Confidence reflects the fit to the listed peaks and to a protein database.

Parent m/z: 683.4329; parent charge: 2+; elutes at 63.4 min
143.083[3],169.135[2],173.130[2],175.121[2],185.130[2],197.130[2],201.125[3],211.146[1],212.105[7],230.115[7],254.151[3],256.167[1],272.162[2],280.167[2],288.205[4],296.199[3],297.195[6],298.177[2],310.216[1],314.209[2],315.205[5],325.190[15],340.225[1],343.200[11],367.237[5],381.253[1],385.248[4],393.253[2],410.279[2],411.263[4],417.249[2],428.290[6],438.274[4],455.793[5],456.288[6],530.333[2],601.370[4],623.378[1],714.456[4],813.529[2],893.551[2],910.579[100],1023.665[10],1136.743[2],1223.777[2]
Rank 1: AASLLPVLALELR
Confidence in the match: 99%
Modifications: none
Chemical formula: C63H112N16O17
Calculated mass: 1364.8391 Da
Matched intensity: 91%
Source protein: tRNA (cytosine(34)-C(5))-methyltransferase, mitochondrial (NSUN3, Q9H649)
Observed mass: 1364.851 Da
Identified fragments:
175.12: y1 +R
288.21: y2 +L
417.25: y3 +E
530.33: y4 +L
601.37: y5 +A
714.46: y6 +L
813.53: y7 +V
910.58: y8 +P
455.79: y8++
1023.67: y9 +L
1136.74: y10 +L
1223.78: y11 +S
143.08: b2 +AA
230.12: b3 +S
343.20: b4 +L
456.29: b5 +L
893.55: y8-NH3
212.11: b3-H2O
325.19: b4-H2O
438.27: b5-H2O
315.21: a4
428.29: a5
169.14: int PV-CO
173.13: int SL-CO
185.13: int LA
197.13: int PV
201.13: int SL
211.15: int LP
254.15: int ASL-H2O
272.16: int ASL
296.20: int SLL-H2O
310.22: int LPV
314.21: int SLL
381.25: int PVLA
385.25: int ASLL
411.26: int SLLP
623.38: int PVLALE

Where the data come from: The sample comes from Homo sapiens. Fragmentation: HCD.